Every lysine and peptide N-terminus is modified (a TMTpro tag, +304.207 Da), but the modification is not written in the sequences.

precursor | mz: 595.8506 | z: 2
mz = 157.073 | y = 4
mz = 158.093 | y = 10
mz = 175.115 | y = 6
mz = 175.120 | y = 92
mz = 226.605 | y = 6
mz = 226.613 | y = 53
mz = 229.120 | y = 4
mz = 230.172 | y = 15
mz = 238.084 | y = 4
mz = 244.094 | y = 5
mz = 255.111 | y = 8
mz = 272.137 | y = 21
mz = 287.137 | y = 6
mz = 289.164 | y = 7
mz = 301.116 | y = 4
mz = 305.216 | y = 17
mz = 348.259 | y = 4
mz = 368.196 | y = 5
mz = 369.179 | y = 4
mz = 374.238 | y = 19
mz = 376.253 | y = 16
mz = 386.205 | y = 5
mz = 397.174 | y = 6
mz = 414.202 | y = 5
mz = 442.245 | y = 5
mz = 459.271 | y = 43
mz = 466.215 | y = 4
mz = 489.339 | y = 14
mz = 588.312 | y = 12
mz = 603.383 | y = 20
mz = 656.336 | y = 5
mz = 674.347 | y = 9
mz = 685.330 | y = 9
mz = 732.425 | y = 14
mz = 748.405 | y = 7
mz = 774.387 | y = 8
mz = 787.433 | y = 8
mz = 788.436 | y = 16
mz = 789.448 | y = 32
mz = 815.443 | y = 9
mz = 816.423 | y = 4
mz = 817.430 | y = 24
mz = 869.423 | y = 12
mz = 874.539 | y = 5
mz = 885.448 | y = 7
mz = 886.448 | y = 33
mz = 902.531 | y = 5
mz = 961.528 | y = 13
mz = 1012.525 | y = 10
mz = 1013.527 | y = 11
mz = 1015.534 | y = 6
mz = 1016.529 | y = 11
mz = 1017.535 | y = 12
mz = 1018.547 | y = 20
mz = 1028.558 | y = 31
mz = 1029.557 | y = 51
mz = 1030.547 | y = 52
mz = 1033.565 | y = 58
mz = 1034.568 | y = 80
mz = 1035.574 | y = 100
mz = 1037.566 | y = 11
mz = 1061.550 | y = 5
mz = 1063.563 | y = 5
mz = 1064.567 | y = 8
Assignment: ALNEGINR, probability 99%
PTMs: only the fixed ones
Elemental formula: C44[13C]7H88N14[15N]2O16
Monoisotopic mass: 1189.6740 Da
Intensity explained: 31%
Bonds covered: 7 of 7
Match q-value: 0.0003
From protein: Pleckstrin homology domain-containing family O member 2 (Plekho2, Q8K124)
Protein's organism: Mus musculus
Precursor neutral mass: 1189.687 Da
Matched peaks: y1+ at 175.120; y2+ at 289.164; y4+ at 459.271; y5+ at 588.312; y7+ at 815.443; b1+ at 376.253; b2+ at 489.339; b3+ at 603.383; b4+ at 732.425; b5+ at 789.448; b6+ at 902.531; y1-NH3+ at 158.093; y2-NH3+ at 272.137; y4-NH3+ at 442.245; y6-NH3+ at 685.330; a1+ at 348.259; a6+ at 874.539; NEG internal at 301.116; LNEG internal at 414.202; intact tag at 305.216

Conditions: Sample origin: Mus musculus. Sample conditions: run type: fraction series; material: neocortex; fraction: basic pH fraction 54. Proteins were cut into peptides with trypsin. Mass spectrometer Orbitrap Exploris 480, fragmentation HCD.